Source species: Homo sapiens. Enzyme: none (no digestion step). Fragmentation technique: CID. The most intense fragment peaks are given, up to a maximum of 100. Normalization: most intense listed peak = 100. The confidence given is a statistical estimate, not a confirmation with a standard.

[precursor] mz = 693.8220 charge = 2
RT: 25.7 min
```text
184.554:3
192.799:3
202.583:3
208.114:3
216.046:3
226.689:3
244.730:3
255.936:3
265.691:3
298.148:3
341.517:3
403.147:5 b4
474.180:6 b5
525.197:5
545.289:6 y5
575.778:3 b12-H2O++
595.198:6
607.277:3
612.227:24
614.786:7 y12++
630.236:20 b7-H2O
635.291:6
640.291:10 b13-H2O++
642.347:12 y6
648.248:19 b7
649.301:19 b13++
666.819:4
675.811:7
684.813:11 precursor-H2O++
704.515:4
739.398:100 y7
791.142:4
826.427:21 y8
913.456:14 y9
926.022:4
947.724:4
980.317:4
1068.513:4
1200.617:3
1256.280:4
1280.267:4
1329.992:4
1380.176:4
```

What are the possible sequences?
TGEDASSPPPKTEA
Confidence in the match: 0.99

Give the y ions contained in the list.
y5, y6, y7, y8, y9 and y12.